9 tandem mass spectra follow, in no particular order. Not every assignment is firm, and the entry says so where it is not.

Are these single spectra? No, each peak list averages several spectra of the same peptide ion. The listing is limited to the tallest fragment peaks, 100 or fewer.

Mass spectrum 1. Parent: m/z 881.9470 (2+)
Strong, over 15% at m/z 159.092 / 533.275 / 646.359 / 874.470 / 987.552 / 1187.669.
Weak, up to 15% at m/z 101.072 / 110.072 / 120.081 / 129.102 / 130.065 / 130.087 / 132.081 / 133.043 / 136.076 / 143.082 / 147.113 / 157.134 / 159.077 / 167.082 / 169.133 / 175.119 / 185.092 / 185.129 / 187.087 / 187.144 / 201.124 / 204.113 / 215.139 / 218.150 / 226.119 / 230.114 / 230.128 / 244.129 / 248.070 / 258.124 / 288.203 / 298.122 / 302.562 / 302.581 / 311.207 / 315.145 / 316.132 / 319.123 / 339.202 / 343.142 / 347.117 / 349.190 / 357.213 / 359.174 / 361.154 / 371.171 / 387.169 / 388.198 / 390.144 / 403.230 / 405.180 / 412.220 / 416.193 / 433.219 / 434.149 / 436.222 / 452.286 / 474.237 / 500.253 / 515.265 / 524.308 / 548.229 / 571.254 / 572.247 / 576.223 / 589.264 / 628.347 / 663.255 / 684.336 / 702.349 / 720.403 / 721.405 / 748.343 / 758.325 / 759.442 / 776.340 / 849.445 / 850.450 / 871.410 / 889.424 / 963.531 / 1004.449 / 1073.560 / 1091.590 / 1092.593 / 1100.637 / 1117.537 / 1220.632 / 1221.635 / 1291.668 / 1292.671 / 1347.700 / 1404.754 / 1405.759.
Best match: TGAWC[+57.0215]SLLDIIPSMAK (99%)
Chemical formula: C78H127N19O23S2
Intensity explained: 71%
Order not shown by the fragments: T1-G2
Interpreted peaks: 147.113 y1; 218.150 y2; 349.190 y3; 436.222 y4; 533.275 y5; 646.359 y6; 759.442 y7; 874.470 y8; 987.552 y9; 1100.637 y10; 1187.669 y11; 1347.700 y12; 159.077 b2; 230.114 b3; 416.193 b4; 576.223 b5; 663.255 b6; 776.340 b7; 889.424 b8; 1004.449 b9; 1117.537 b10; 129.102 y1-18; 130.087 y1-17; 201.124 y2-17; 515.265 y5-18; 628.347 y6-18; 758.325 b7-18; 871.410 b8-18; 388.198 a4; 548.229 a5; 748.343 a7; 167.082 internal PS-18; 185.092 internal PS; 230.128 internal AW-28; 248.070 internal C[+57.0215]S; 258.124 internal AW; 298.122 internal PSM-18; 315.145 internal GAW; 316.132 internal PSM; 319.123 internal WC[+57.0215]-28; 343.142 internal C[+57.0215]SL-18; 347.117 internal WC[+57.0215]; 361.154 internal C[+57.0215]SL; 387.169 internal PSMA; 434.149 internal WC[+57.0215]S; 474.237 internal C[+57.0215]SLL; 133.043 immonium C(cam); 159.092 immonium W

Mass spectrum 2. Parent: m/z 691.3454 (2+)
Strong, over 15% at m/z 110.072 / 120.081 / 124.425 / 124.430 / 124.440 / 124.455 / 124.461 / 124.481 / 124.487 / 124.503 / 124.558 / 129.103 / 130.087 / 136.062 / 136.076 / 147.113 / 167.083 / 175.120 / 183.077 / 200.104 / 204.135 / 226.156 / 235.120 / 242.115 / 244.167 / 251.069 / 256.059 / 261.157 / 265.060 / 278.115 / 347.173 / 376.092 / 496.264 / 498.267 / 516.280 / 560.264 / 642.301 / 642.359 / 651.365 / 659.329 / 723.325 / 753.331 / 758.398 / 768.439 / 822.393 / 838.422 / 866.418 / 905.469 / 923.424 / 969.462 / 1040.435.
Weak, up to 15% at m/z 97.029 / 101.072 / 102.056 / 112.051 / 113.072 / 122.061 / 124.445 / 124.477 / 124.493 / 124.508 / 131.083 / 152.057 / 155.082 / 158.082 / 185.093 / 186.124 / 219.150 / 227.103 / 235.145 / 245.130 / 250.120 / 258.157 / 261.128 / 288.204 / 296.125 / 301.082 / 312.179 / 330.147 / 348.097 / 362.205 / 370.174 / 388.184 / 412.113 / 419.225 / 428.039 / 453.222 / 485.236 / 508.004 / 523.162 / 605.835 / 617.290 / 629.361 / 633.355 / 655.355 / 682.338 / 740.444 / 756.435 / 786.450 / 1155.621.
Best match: TRST[+79.9663]LNIPGTGGK (65%); or TRS[+79.9663]TLNIPGTGGK (30%)
Interpreted peaks for the leading candidate: 147.113 y1; 204.135 y2; 261.157 y3; 362.205 y4; 419.225 y5; 516.280 y6; 629.361 y7; 258.157 b2; 753.331 b6; 866.418 b7; 129.103 y1-18; 130.087 y1-17; 186.124 y2-18; 498.267 y6-18; 655.355 b6-98; 768.439 b7-98; 838.422 a7; 642.359 precursor-98^2; 682.338 precursor-18^2; 370.174 internal PGTGG

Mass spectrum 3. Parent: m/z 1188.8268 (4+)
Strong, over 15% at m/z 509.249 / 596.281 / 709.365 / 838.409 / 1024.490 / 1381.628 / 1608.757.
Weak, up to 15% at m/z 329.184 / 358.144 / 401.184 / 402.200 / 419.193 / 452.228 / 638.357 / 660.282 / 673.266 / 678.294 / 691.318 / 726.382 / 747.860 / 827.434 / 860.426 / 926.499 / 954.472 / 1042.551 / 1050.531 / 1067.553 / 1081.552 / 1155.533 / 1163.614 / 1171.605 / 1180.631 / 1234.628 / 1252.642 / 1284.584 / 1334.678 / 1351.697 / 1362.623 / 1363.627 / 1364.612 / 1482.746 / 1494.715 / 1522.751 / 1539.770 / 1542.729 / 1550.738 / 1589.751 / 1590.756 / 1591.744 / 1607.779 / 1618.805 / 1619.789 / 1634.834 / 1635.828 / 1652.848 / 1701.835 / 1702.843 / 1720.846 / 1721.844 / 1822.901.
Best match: SSINPNLNNILGNMGLPYGTMGATQNGSLTLNLPEMWEISGYNR (99%)
Chemical formula: C205H323N57O67S3
Intensity explained: 79%
Order not shown by the fragments: S1-N4, P5-L7, G12-N13, P17-L29, Y42-R44
Interpreted peaks: 452.228 y3; 509.249 y4; 596.281 y5; 709.365 y6; 838.409 y7; 1024.490 y8; 1155.533 y9; 1284.584 y10; 1381.628 y11; 691.318 y11^2; 1494.715 y12; 747.860 y12^2; 1608.757 y13; 1721.844 y14; 1822.901 y15; 1550.738 y28^2; 402.200 b4; 726.382 b7; 954.472 b9; 1067.553 b10; 1180.631 b11; 1351.697 b13; 1482.746 b14; 1539.770 b15; 1652.848 b16; 1363.627 y11-18; 1364.612 y11-17; 1590.756 y13-18; 1591.744 y13-17; 1050.531 b10-17; 1163.614 b11-17; 1334.678 b13-17; 1522.751 b15-17; 1634.834 b16-18; 329.184 internal TLN; 358.144 internal PEM; 401.184 internal TQNG; 419.193 internal PYGT; 673.266 internal PEMWE

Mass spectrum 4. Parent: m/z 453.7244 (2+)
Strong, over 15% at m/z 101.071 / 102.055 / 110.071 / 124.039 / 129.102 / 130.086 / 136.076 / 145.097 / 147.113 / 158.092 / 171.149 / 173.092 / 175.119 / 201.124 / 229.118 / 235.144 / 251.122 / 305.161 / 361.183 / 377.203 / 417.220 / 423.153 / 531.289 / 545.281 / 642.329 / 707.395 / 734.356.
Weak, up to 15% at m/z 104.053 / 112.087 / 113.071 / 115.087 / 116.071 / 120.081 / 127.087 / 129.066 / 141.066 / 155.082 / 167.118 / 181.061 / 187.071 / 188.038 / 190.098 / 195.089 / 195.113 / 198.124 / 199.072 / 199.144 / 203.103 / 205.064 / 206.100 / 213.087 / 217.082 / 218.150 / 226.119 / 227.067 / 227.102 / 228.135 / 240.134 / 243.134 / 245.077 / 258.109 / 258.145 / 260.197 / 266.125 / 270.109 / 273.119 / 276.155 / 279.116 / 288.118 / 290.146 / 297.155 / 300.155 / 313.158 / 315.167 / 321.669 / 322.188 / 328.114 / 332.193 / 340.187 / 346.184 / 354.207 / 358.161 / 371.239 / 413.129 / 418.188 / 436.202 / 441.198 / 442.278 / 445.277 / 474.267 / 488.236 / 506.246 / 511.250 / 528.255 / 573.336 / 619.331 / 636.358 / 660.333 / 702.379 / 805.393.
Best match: TADLETEK (99%)
Chemical formula: C37H63N9O17
Intensity explained: 28%
Order not shown by the fragments: none
Interpreted peaks: 147.113 y1; 276.155 y2; 377.203 y3; 506.246 y4; 619.331 y5; 734.356 y6; 805.393 y7; 173.092 b2; 288.118 b3; 129.102 y1-18; 130.086 y1-17; 258.145 y2-18; 488.236 y4-18; 155.082 b2-18; 270.109 b3-18; 145.097 a2; 300.155 internal ADL; 358.161 internal DLE; 102.055 immonium E

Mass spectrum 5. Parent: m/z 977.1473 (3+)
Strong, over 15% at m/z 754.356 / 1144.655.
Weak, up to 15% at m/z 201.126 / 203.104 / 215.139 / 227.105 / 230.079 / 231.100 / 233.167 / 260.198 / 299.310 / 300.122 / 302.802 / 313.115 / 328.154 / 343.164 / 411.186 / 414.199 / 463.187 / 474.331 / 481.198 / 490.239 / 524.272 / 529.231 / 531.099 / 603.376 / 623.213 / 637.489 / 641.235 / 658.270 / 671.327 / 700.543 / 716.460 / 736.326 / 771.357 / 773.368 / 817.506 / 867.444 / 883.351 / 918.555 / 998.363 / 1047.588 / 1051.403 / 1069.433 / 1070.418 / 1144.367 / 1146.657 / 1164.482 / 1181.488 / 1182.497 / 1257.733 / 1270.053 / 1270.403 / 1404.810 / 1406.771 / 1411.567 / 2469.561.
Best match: TESYC[+57.0215]LEDALN[+0.9840]DLFIPETTIETILK (99%)
Chemical formula: C130H205N27O47S
Intensity explained: 59%
Order not shown by the fragments: T1-E2, S3-Y4, L6-E7, N11-L13, T22-I23, L24-K25
Interpreted peaks: 260.198 y2; 474.331 y4; 603.376 y5; 716.460 y6; 817.506 y7; 918.555 y8; 1047.588 y9; 1144.655 y10; 1257.733 y11; 1404.810 y12; 231.100 b2; 481.198 b4; 641.235 b5; 883.351 b7; 998.363 b8; 1069.433 b9; 1182.497 b10; 300.122 b3-18; 463.187 b4-18; 623.213 b5-18; 1051.403 b9-18; 1164.482 b10-18; 203.104 a2; 215.139 internal TI; 227.105 internal PE; 328.154 internal PET; 671.327 internal PETTIE

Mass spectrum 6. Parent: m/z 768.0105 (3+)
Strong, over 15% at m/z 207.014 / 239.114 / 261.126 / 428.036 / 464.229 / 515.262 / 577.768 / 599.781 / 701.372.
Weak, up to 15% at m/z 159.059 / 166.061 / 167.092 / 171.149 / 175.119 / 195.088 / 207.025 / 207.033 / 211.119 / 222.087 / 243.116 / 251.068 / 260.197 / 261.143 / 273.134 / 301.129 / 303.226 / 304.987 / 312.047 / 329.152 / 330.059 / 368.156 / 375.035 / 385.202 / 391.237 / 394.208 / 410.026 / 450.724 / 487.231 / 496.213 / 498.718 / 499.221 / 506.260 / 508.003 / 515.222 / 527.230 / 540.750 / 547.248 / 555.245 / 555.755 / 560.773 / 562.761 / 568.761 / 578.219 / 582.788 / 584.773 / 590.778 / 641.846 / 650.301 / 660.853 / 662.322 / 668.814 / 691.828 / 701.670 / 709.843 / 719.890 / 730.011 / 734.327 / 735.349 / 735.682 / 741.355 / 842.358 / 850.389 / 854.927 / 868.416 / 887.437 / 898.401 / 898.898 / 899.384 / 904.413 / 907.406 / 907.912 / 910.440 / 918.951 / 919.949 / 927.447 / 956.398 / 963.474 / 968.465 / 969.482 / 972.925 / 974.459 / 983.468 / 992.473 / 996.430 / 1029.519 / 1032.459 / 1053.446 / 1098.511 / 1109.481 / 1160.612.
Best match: THEQT[+79.9663]TAAERQTTFNDMIK (45%); or THEQTT[+79.9663]AAERQTTFNDMIK (30%); or THEQTTAAERQT[+79.9663]TFNDMIK (10%)
Interpreted peaks for the leading candidate: 260.197 y2; 391.237 y3; 506.260 y4; 868.416 y7; 969.482 y8; 1032.459 y17^2; 734.327 y18^3; 239.114 b2; 368.156 b3; 496.213 b4; 956.398 b16^2; 540.750 y9-17^2; 854.927 y15-98^2; 918.951 y16-98^2; 983.468 y17-98^2; 668.814 b12-98^2; 907.406 b16-98^2; 972.925 b17-98^2; 211.119 a2; 735.349 precursor-98^3; 735.682 precursor-98^3 isotope; 907.912 b16-98^2 isotope

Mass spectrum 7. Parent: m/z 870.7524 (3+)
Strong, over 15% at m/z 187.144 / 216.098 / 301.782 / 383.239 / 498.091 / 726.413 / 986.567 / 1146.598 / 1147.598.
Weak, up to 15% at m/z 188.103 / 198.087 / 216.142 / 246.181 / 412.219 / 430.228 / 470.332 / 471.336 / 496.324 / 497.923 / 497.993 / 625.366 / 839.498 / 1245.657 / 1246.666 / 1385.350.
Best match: TINTLN[+0.9840]DTGSM[+15.9949]EAVC[+57.0215]FLTELHVK (90%)
Chemical formula: C111H180N28O40S2
Intensity explained: 65%
Order not shown by the fragments: T1-T4, L5-A13, V22-K23
Interpreted peaks: 246.181 y2; 383.239 y3; 496.324 y4; 625.366 y5; 726.413 y6; 839.498 y7; 986.567 y8; 1146.598 y9; 1245.657 y10; 430.228 b4; 412.219 b4-18; 187.144 a2; 188.103 internal NT-28; 198.087 internal NT-18; 216.098 internal NT; 1147.598 y9 isotope

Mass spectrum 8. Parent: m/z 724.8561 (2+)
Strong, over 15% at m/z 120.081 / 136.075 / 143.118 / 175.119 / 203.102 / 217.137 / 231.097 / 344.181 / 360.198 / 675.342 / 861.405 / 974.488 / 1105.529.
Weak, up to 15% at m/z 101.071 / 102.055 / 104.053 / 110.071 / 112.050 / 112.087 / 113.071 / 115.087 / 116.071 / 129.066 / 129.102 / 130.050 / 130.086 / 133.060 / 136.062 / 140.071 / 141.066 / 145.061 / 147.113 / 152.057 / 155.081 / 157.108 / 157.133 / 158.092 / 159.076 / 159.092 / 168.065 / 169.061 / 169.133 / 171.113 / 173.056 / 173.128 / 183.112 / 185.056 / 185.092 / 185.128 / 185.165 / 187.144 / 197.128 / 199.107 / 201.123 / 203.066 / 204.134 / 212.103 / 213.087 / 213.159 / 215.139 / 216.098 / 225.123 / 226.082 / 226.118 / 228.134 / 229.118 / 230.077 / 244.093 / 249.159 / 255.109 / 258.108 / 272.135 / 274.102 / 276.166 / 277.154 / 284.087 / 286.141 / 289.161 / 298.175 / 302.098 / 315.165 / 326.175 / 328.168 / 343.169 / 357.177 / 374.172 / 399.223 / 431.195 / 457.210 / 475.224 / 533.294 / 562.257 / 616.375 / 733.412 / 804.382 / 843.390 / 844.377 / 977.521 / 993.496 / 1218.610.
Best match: TELMLGEISDANR (99%)
Chemical formula: C59H101N17O23S
Intensity explained: 59%
Order not shown by the fragments: T1-E2
Interpreted peaks: 175.119 y1; 289.161 y2; 360.198 y3; 562.257 y5; 675.342 y6; 804.382 y7; 861.405 y8; 1105.529 y10; 1218.610 y11; 231.097 b2; 344.181 b3; 475.224 b4; 974.488 b9; 157.108 y1-18; 158.092 y1-17; 272.135 y2-17; 343.169 y3-17; 843.390 y8-18; 844.377 y8-17; 213.087 b2-18; 326.175 b3-18; 457.210 b4-18; 203.102 a2; 143.118 internal LG-28; 171.113 internal LG; 173.128 internal IS-28; 183.112 internal IS-18; 185.056 internal SD-18; 201.123 internal IS; 203.066 internal SD; 274.102 internal SDA; 374.172 internal ELM; 431.195 internal MLGE; 102.055 immonium E; 104.053 immonium M; 112.087 immonium R-17

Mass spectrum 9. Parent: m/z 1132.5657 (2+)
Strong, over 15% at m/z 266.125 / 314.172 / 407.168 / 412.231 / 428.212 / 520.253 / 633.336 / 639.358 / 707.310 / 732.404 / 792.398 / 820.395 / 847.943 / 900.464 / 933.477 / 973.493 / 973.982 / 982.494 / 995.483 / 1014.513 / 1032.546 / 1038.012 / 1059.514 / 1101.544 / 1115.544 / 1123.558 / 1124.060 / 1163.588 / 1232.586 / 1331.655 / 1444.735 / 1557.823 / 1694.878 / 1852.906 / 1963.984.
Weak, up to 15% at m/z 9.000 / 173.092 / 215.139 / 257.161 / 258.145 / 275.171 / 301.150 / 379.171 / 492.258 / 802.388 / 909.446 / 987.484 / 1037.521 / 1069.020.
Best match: TAQPGDHILVMSNGGFGGIHQK (99%)
Chemical formula: C98H154N30O30S
Intensity explained: 87%
Order not shown by the fragments: T1-A2, P4-D6, G14-F16, G17-I19
Interpreted peaks: 275.171 y2; 412.231 y3; 639.358 y6; 900.464 y9; 1014.513 y10; 1101.544 y11; 1232.586 y12; 1331.655 y13; 1444.735 y14; 1557.823 y15; 1694.878 y16; 847.943 y16^2; 1963.984 y19; 982.494 y19^2; 173.092 b2; 301.150 b3; 707.310 b7; 820.395 b8; 933.477 b9; 1032.546 b10; 1163.588 b11; 1852.906 b19; 995.483 b20^2; 1059.514 b21^2; 257.161 y2-18; 258.145 y2-17; 973.493 y19-18^2; 973.982 y19-17^2; 1037.521 y20-18^2; 1038.012 y20-17^2; 802.388 b8-18; 792.398 a8; 1123.558 precursor-18^2; 1124.060 precursor-17^2; 266.125 internal HQ; 407.168 internal PGDH; 520.253 internal PGDHI; 633.336 internal PGDHIL

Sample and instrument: The specimen is from Escherichia coli. Precursor fragmentation: HCD.